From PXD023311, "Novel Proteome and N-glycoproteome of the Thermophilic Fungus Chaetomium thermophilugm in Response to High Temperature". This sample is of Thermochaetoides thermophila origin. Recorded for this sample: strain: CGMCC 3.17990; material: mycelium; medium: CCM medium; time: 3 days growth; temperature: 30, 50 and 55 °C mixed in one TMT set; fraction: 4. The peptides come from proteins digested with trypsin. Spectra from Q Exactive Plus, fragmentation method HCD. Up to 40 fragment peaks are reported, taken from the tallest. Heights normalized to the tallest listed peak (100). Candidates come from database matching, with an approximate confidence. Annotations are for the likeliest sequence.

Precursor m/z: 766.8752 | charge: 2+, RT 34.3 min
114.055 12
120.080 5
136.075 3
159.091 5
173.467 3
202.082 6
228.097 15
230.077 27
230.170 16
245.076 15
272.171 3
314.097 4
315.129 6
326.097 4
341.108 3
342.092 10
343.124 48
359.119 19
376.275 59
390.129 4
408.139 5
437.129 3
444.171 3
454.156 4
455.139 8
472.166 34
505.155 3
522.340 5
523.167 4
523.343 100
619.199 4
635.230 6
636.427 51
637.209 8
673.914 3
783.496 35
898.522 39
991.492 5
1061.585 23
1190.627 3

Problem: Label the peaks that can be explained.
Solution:
- 376.275: y1 +K[TMT6plex]
- 523.343: y2 +F
- 636.427: y3 +L
- 783.496: y4 +F
- 898.522: y5 +D
- 1061.585: y6 +Y
- 1190.627: y7 +E
- 114.055: b1 +[Acetyl]-A
- 228.097: b2 +N
- 343.124: b3 +D
- 472.166: b4 +E
- 635.230: b5 +Y
- 326.097: b3-17
- 454.156: b4-18
- 455.139: b4-17
- 315.129: a3
- 444.171: a4
- 202.082: internal ND-28
- 230.077: internal ND
- 245.076: internal DE
- 341.108: internal NDE-18
- 359.119: internal NDE
- 390.129: internal DEY-18
- 408.139: internal DEY
- 523.167: internal DEYD
- 120.080: imm(F)
- 136.075: imm(Y)
- 230.170: cleaved tag

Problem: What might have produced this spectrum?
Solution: [Acetyl]-ANDEYDFLFK[TMT6plex] (0.99)

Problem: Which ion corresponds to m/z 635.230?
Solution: The peak at m/z 635.230 is b5: the first 5 residues (ANDEY), charge 1+.